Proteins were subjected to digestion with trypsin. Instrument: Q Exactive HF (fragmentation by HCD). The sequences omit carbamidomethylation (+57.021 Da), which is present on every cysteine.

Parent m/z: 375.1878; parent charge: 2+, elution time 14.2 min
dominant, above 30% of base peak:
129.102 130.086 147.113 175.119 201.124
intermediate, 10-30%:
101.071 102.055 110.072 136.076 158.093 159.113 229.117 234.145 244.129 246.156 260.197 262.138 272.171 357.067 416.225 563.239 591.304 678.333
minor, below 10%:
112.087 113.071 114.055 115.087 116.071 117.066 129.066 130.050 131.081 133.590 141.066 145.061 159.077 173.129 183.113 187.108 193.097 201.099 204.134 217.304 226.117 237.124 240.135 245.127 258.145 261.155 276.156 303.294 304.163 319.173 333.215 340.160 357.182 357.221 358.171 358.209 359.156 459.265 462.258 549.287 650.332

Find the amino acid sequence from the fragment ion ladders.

Precursor m/z 375.1878 at 2+ works out to 748.361 Da neutral mass.

From a start of water plus a proton (19.018), the y ions read from the C-terminal end:
y1 147.113: +128.095 = K
y2 234.145: +87.032 = S
y3 333.215: +99.070 = V
y4 462.258: +129.043 = E
y5 591.304: +129.046 = E
y6 678.333: +87.029 = S
From the final y ion to the full peptide (MH+): 71.04 = A

Match: ASEEVSK, calculated mass 748.360 Da.

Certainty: very high
Interpreted peaks:
ion	m/z
y1	147.113
y2	234.145
y3	333.215
y4	462.258
y5	591.304
y6	678.333
b2	159.077
y1-H2O	129.102
y1-NH3	130.086
b2-H2O	141.066
a2	131.081
immonium E	102.055